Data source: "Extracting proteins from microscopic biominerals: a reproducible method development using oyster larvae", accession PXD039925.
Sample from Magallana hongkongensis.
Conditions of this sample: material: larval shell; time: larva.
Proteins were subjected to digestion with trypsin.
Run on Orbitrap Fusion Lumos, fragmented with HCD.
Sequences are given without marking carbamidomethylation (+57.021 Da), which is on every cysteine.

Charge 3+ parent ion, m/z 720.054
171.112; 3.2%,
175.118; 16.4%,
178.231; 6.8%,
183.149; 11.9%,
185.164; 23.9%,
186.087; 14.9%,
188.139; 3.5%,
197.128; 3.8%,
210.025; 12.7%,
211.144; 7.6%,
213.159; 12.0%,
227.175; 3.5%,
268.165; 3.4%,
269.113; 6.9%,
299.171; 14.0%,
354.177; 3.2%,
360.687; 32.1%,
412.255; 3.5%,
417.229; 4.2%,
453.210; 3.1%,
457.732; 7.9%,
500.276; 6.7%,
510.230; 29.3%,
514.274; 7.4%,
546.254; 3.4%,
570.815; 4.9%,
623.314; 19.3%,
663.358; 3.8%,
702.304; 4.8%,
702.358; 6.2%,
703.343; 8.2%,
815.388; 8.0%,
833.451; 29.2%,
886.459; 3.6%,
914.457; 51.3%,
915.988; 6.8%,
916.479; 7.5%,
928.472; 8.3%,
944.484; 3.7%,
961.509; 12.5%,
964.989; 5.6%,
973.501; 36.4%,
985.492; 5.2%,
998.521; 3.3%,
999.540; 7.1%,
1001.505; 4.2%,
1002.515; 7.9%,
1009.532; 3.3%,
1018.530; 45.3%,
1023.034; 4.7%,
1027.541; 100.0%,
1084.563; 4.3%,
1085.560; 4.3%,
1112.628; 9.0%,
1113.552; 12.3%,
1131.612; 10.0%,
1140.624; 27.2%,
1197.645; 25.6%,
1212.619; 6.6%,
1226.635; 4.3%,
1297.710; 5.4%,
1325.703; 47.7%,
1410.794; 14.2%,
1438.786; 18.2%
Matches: {"LVDSVRDEIIGQLPLGYDR": 0.98}
Modifications: none
Molecular formula: C95H156N26O31
Calculated mass: 2157.1430 Da
Intensity explained: 86%
Cleavages seen: 13 of 18
Observed mass: 2157.140 Da
Identified fragments: b9+ (1027.54), b8+ (914.46), b12+ (1325.70), y9+ (1018.53), y17++ (973.50), y6++ (360.69), y4+ (510.23), y7+ (833.45), b10+ (1140.62), b11+ (1197.65), a2+ (185.16), y5+ (623.31), b13+ (1438.79), y1+ (175.12), internal-GQ (186.09), a13+ (1410.79), internal-IGQ (299.17), y8+ (961.51), b2+ (213.16), internal-LP-CO (183.15), y10+ (1131.61), a10+ (1112.63), y6-NH3+ (703.34), b8++ (457.73), internal-LP (211.14), b9++ (514.27), a9+ (999.54), y16++ (915.99), y6-H2O+ (702.36), y17-NH3++ (964.99), a12+ (1297.71), b10++ (570.82), y18++ (1023.03), y9-NH3+ (1001.51), y7++ (417.23), b12++ (663.36), y8-NH3+ (944.48), a8+ (886.46), internal-II (227.18), internal-IIGQ (412.26), internal-PLG (268.17), internal-PLGYD (546.25), b9-H2O+ (1009.53), internal-IG (171.11), y3+ (453.21)